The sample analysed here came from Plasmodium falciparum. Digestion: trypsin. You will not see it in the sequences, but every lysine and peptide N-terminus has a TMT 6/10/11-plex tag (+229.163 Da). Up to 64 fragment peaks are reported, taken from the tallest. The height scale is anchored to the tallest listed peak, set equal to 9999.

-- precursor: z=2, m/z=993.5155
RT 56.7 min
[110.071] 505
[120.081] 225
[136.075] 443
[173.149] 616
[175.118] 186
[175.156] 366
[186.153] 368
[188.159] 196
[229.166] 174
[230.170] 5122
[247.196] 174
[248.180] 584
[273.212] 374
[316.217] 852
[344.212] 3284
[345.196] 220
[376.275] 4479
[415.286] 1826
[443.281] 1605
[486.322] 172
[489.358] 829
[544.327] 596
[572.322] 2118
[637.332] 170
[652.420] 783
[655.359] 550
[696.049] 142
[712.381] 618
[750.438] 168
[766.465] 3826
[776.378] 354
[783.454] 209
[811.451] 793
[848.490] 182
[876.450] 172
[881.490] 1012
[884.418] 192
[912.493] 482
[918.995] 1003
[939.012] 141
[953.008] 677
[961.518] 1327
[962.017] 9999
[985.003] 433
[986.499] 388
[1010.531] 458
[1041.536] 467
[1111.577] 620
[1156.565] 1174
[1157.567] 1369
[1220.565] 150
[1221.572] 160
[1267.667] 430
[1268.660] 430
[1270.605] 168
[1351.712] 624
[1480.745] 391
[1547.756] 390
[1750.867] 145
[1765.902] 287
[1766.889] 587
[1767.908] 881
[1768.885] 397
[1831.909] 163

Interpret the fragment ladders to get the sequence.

With a charge of 2+, the precursor at m/z 993.5155 amounts to 1985.016 Da as a neutral molecule.

For the y series, read from the C-terminus and start from water plus a proton (19.018):
y1 376.275: +357.257 = K(+229.16)
y2 489.358: +113.083 = L/I
y3 652.420: +163.062 = Y
y4 766.465: +114.045 = N
y5 881.490: +115.025 = possibly D
y6 1010.531: +129.041 = E
y7 1111.577: +101.046 = T
y? 1267.667: +156.090 = a gap that could be R, or G + V
From the last y ion up to MH+: 718.36 = an unassigned stretch

Beginning at a proton (1.007), read the b ions from the N-terminus:
b1 344.212: +343.205 = N with the terminal +229.16
b2 443.281: +99.069 = V
b3 572.322: +129.041 = E
b5 776.378: +204.056 = a gap that could be C + T, or G + M(+15.99)
b? 1220.565: +444.187 = an unassigned stretch

Between the cleavages of b 572.322 and y 1267.667, by the precursor mass: 147.04 = M(+15.99)
Between the cleavages of b 776.378 and y 1267.667, by the precursor mass: 57.01 = G
Between the cleavages of b 776.378 and y 1111.577, by the precursor mass: 99.08 = V

Putting the steps together: NVEM(+15.99)GVTE(115.025 Da)NYLK. This is not a full sequence. Mass does not tell L from I, so L stands for either.

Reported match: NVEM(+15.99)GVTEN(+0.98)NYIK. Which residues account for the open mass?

The gap of 115.025 is N(+0.98), calculated 115.027.
Its calculated mass is 1985.018 Da, and the precursor gives 1985.016.

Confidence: 99%
Matched peaks: imm Y = 136.075, intact tag = 230.170, a1 = 316.217, b1 = 344.212, y1 = 376.275, a2 = 415.286, b2 = 443.281, y2 = 489.358, a3 = 544.327, b3 = 572.322, y3 = 652.420, b4-CH4SO = 655.359, b5-CH4SO = 712.381, y4 = 766.465, b5 = 776.378, b6-CH4SO = 811.451, y5 = 881.490, b7-CH4SO = 912.493, parent-CH4SO²⁺ = 961.518, parent-NH3²⁺ = 985.003, y6 = 1010.531, b8-CH4SO = 1041.536, y7 = 1111.577, b9-CH4SO = 1156.565, b9-CH4SO isotope = 1157.567, b9 = 1220.565, b9 isotope = 1221.572, y9 = 1267.667, y9 isotope = 1268.660, b10-CH4SO = 1270.605